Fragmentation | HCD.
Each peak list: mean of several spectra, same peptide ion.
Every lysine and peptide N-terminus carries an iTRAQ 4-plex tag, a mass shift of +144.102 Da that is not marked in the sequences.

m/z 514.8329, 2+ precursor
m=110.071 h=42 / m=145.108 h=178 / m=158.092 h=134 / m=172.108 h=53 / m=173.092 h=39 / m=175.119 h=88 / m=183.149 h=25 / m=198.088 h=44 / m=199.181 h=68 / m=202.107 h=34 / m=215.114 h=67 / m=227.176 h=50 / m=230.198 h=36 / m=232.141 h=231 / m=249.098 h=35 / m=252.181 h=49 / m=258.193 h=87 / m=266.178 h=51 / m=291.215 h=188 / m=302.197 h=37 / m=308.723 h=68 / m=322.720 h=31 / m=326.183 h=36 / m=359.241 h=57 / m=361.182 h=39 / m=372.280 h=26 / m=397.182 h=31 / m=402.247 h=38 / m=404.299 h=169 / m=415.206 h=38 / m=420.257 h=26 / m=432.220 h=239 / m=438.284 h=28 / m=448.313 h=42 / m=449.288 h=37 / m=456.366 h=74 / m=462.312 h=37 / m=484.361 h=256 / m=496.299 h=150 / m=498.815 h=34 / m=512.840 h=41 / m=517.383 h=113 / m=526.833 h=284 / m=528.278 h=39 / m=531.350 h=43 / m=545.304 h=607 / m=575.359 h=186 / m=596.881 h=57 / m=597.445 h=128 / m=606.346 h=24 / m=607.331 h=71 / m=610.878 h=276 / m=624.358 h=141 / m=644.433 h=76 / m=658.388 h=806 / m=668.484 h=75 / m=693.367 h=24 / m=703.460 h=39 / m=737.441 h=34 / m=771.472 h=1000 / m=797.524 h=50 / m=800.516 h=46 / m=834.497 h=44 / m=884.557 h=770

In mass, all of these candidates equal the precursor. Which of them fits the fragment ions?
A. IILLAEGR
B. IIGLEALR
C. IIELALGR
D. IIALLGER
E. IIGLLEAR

The answer is A. Tally of matched b and y ions: 12 for A, 5 for B, 6 for C, 6 for D and 4 for E.

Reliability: 99%
Assignments: y_1 (175.119); y_2 (232.141); y_3 (361.182); y_4 (432.220); y_5 (545.304); y_6 (658.388); y_7 (771.472); b_1 (258.193); b_3 (484.361); b_4 (597.445); b_5 (668.484); b_6 (797.524); y_1-NH3 (158.092); y_2-NH3 (215.114); y_5-NH3 (528.278); a_1 (230.198); a_3 (456.366); IL-CO internal (199.181); IL internal (227.176); cleaved tag (145.108)